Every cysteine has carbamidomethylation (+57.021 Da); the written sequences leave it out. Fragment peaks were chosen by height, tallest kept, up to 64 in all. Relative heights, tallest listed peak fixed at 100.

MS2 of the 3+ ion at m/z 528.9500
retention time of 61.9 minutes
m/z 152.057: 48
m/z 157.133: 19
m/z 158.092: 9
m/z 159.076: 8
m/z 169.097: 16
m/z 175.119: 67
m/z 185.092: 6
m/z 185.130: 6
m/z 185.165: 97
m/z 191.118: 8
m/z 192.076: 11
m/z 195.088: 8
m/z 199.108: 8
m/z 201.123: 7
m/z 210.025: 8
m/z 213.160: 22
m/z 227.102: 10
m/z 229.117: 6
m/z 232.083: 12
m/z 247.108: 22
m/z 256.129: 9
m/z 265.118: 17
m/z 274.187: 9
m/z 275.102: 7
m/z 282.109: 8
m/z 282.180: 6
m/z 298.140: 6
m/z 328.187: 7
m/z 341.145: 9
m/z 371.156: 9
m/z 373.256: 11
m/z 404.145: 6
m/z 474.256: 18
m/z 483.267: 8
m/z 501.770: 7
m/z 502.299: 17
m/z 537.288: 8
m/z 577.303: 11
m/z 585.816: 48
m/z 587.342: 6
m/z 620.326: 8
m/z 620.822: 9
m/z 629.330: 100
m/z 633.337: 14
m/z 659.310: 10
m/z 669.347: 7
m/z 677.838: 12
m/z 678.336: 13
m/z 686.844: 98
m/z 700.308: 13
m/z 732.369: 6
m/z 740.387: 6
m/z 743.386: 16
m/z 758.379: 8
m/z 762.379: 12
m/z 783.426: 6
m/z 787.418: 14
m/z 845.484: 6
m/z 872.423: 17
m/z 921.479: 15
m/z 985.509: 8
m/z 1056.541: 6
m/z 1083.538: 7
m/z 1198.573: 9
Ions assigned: 175.119 (y(1)) | 501.770 (y(8)++) | 537.288 (y(9)++) | 585.816 (y(10)++) | 629.330 (y(11)++) | 686.844 (y(12)++) | 743.386 (y(13)++) | 213.160 (b(2)) | 328.187 (b(3)) | 158.092 (y(1)-NH3) | 659.310 (y(5)-NH3) | 758.379 (y(6)-NH3) | 872.423 (y(7)-NH3) | 985.509 (y(8)-NH3) | 1056.541 (y(9)-NH3) | 577.303 (y(10)-NH3++) | 620.326 (y(11)-H2O++) | 620.822 (y(11)-NH3++) | 677.838 (y(12)-H2O++) | 678.336 (y(12)-NH3++) | 185.165 (a(2)) | 157.133 (AL-CO internal) | 169.097 (PA internal) | 185.092 (SP internal) | 185.130 (AL internal) | 201.123 (VT internal) | 229.117 (ID internal) | 256.129 (SPA internal) | 282.180 (PAL internal) | 371.156 (DSPA internal)
Sequence: VIDSPALNVTERDR (very strong)
Mods: none | Molecular formula: C66H113N21O24 | Calculated mass: 1583.8267 Da | Share of listed intensity explained: 64% | Cleavages seen: 7 of 13 | From protein: Pseudouridine synthase (SPO2984, Q5LP66) | Protein positions: 41-54 | Precursor neutral mass: 1583.828 Da | Order not shown by the fragments: L7-D13

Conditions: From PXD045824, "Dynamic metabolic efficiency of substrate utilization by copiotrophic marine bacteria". Organisms in this study: Alteromonas macleodii and Ruegeria pomeroyi DSS-3. Sample details: strain: DSS-3; material: cells; medium: glucose + acetate. Protein digestion was performed with trypsin. Acquisition instrument: Orbitrap Fusion.